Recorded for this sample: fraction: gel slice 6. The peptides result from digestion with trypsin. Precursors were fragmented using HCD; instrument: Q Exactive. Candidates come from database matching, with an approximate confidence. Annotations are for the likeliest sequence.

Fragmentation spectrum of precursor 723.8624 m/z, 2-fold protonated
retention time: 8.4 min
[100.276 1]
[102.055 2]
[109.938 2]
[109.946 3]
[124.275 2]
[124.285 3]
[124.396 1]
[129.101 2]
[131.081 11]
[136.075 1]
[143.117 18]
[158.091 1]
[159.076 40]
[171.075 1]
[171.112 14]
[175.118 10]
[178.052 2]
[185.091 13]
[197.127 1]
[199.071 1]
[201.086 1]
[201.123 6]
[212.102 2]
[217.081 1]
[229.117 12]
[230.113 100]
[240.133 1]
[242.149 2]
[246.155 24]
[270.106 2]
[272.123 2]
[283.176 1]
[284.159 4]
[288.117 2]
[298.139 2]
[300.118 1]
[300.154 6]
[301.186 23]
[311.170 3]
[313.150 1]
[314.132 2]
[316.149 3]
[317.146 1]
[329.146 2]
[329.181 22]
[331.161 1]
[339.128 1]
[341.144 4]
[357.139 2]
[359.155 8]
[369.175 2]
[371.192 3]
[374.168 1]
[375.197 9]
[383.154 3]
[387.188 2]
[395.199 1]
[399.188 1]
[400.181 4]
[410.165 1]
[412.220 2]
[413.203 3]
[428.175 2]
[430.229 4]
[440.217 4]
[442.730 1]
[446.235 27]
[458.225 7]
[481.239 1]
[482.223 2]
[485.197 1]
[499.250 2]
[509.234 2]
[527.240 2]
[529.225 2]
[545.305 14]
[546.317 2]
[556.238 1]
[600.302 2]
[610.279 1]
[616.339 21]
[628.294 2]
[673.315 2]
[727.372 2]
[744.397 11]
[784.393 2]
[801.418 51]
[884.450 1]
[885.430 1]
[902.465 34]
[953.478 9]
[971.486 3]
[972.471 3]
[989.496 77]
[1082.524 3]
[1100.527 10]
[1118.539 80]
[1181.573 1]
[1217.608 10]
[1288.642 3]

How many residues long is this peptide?
15 residues long.

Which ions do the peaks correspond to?
175.118 y1 +R; 246.155 y2 +A; 375.197 y3 +E; 446.235 y4 +A; 545.305 y5 +V; 616.339 y6 +A; 744.397 y7 +Q; 801.418 y8 +G; 902.465 y9 +T; 989.496 y10 +S; 1118.539 y11 +E; 1217.608 y12 +V; 1288.642 y13 +A; 159.076 b2 +SA; 230.113 b3 +A; 329.181 b4 +V; 458.225 b5 +E; 158.091 y1-NH3; 727.372 y7-NH3; 784.393 y8-NH3; 884.450 y9-H2O; 885.430 y9-NH3; 442.730 y9-H2O^2+; 971.486 y10-H2O; 972.471 y10-NH3; 1100.527 y11-H2O; 600.302 y12-H2O^2+; 212.102 b3-H2O; 311.170 b4-H2O; 440.217 b5-H2O; 527.240 b6-H2O; 628.294 b7-H2O; 131.081 a2; 301.186 a4; 430.229 a5; 143.117 int(AV-CO); 171.112 int(AV); 199.071 int(ES-H2O); 201.086 int(AE); 201.123 int(VE-CO); 217.081 int(ES); 229.117 int(VE); 242.149 int(AAV); 272.123 int(AEA); 298.139 int(VES-H2O); 300.154 int(AVE); 316.149 int(VES); 371.192 int(AAVE); 374.168 int(STGQ); 387.188 int(AVES); 102.055 E immonium

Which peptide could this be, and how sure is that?
1. SAAVESTGQAVAEAR (99%)

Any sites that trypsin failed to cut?
None present.

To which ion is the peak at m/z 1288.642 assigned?
The peak at m/z 1288.642 comes from y13, that is, the last 13 residues (AVESTGQAVAEAR), charge 1+.

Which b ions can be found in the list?
b2, b3, b4 and b5.

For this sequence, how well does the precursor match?
We calculate m/z 723.8628, so the error is -0.5 ppm.